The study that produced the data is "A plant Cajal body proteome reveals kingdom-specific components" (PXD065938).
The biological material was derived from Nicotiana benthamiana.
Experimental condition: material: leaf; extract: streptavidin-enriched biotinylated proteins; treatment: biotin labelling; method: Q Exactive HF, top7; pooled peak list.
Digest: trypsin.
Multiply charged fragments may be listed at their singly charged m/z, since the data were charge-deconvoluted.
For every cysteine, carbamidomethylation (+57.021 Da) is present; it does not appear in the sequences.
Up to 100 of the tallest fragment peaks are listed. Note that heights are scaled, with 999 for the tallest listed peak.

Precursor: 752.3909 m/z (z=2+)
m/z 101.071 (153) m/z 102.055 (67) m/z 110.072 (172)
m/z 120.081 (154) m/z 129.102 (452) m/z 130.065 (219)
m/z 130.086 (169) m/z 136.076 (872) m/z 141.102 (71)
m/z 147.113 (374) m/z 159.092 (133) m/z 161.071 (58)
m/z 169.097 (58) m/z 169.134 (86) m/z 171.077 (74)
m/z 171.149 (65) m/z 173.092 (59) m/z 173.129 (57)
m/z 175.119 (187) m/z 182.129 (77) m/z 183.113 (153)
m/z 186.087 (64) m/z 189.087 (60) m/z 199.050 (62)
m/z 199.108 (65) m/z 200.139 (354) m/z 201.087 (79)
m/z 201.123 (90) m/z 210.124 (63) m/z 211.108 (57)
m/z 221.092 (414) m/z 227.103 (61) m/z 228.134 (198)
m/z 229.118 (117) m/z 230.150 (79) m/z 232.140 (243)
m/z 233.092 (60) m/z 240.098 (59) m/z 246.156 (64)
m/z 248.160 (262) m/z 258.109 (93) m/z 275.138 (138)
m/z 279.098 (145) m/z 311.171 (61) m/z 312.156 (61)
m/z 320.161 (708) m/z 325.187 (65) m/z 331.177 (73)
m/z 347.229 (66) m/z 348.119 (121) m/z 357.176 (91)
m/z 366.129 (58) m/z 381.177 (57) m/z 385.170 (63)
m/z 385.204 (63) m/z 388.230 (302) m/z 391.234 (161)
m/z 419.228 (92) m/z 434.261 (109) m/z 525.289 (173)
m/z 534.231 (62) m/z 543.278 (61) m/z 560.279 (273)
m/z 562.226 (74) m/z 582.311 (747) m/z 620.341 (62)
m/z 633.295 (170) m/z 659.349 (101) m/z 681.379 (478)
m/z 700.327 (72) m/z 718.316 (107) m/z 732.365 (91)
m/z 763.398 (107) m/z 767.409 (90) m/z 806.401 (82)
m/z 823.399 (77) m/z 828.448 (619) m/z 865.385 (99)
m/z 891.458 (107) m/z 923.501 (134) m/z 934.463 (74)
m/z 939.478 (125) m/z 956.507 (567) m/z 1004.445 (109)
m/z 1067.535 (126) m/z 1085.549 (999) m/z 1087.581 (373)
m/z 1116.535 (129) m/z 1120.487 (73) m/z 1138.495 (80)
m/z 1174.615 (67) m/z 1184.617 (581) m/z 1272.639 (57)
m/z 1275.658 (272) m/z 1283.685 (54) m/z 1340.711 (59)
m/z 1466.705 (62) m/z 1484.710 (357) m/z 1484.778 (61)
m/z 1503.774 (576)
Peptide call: YGVVEQFVGHGVGR
Confidence in the match: high, 99%
Error: +2.8 ppm | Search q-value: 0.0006 | Measured neutral mass: 1502.767 Da
Assigned peaks: y_10 at 1085.549, immonium Y at 136.076, y_6 at 582.311, b_3 at 320.161, y_8 at 828.448, y_11 at 1184.617, precursor at 1503.774, y_9 at 956.507, y_7 at 681.379, b_2 at 221.092, y_4 at 388.230, y_2 at 232.140, y_1 at 175.119, y_5 at 525.289, immonium H at 110.072, a_4 at 391.234, immonium F at 120.081, immonium Q at 101.071, y_10-H2O at 1067.535, y_9-NH3 at 939.478, VE internal at 229.118, EQ internal at 258.109, b_4 at 419.228, VEQ internal at 357.176, VE-CO internal at 201.123, b_7 at 823.399, immonium E at 102.055, y_10++ at 543.278, y_13 at 1340.711, EQ-H2O internal at 240.098, VE-H2O internal at 211.108, b_12 at 1272.639, y_12 at 1283.685